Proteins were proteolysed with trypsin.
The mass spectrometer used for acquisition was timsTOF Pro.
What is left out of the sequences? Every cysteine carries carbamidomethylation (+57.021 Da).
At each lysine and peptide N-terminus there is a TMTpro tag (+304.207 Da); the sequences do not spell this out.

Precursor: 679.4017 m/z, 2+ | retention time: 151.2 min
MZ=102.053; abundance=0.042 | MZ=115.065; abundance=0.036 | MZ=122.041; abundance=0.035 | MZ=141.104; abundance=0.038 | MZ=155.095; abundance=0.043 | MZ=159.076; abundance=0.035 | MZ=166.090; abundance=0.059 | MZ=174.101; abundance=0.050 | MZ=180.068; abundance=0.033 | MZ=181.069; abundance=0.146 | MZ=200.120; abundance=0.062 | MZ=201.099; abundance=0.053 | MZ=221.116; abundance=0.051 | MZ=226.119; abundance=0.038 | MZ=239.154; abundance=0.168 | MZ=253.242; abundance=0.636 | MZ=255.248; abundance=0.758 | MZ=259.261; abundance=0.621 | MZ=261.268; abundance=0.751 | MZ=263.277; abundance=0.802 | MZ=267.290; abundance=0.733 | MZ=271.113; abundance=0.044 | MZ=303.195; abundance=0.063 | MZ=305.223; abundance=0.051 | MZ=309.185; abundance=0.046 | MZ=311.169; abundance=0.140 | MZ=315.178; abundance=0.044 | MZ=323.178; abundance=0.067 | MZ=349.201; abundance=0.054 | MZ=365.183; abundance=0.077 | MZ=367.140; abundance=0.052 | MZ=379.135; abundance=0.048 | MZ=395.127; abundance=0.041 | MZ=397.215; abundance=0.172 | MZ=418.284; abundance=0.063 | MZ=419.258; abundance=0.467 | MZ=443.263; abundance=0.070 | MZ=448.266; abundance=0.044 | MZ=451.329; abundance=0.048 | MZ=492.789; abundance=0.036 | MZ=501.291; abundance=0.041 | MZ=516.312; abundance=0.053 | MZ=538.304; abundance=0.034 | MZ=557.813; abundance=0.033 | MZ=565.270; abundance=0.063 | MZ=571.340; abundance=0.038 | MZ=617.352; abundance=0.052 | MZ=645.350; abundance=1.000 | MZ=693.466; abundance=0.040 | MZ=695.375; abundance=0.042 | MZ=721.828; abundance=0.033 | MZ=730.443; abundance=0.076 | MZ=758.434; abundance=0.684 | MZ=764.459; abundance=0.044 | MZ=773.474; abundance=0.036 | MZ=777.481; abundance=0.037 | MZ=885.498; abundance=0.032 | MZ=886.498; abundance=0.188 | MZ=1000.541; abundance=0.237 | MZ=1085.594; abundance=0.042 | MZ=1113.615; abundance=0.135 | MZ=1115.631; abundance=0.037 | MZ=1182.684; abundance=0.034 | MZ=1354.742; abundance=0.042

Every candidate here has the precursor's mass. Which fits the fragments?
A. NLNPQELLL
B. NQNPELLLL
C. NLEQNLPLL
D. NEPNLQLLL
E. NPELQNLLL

Chosen: E (NPELQNLLL).

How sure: near certain
Identified fragments: b1+ at 419.258; b2+ at 516.312; a3+ at 617.352; b3+ at 645.350; int(PELQNL) at 695.375; a4+ at 730.443; b4+ at 758.434; b5+ at 886.498; b6+ at 1000.541; b7+ at 1113.615